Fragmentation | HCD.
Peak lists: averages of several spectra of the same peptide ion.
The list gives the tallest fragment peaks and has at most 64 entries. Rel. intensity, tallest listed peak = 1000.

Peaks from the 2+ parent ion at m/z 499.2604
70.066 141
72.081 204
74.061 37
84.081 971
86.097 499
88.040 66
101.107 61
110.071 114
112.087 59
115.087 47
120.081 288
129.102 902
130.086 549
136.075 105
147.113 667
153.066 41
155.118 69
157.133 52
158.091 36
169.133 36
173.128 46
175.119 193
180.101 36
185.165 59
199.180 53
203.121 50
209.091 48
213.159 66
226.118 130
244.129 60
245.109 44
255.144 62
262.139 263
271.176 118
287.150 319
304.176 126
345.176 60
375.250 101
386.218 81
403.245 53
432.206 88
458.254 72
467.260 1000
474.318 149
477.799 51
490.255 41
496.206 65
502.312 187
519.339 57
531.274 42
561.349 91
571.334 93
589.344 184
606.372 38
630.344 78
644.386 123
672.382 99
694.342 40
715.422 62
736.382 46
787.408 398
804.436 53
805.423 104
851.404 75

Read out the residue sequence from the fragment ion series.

At charge 2+, a precursor m/z of 499.2604 gives a neutral mass of 996.506 Da.

Take water plus a proton (19.018) as the start and read the y series from the C-terminus:
y1 147.113: +128.095 = K
y2 262.139: +115.026 = D
y4 496.206: +234.067 = tentatively C + M, or M(+15.99) + S, order unknown
y6 694.342: +198.136 = tentatively V + V
Gap between the last y ion and the whole peptide (MH+): 303.17 = tentatively F + R, order unknown

Stepping through the b ions from the N-terminus, beginning from a proton (1.007):
b2 304.176: +303.169 = tentatively F + R, order unknown
b3 403.245: +99.069 = V
b4 502.312: +99.067 = V
b5 589.344: +87.032 = S
b6 736.382: +147.038 = M(+15.99)
b7 851.404: +115.022 = D
Taking water and the last b ion from MH+ leaves 128.10 = K

What the steps support is {303.169}VVSM(ox)DK; they leave the rest open.

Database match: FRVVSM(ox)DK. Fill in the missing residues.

FR accounts for the 303.169 gap (calc. 303.170).
The whole peptide comes to 996.506 Da, against 996.506 measured.

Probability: 99%
Annotated peaks:
72.081 V immonium
84.081 K-NH3 immonium
88.040 D immonium
101.107 K immonium
112.087 R-NH3 immonium
120.081 F immonium
129.102 y1-H2O
130.086 y1-NH3
147.113 y1
244.129 y2-H2O
245.109 y2-NH3
262.139 y2
287.150 b2-NH3
304.176 b2
345.176 y3-CH4SO
375.250 a3
386.218 b3-NH3
403.245 b3
432.206 y4-CH4SO
467.260 precursor-CH4SO^2
474.318 a4
490.255 precursor-H2O^2
496.206 y4
502.312 b4
531.274 y5-CH4SO
561.349 a5
571.334 b5-H2O
589.344 b5
630.344 y6-CH4SO
672.382 b6-CH4SO
694.342 y6
736.382 b6
787.408 b7-CH4SO
851.404 b7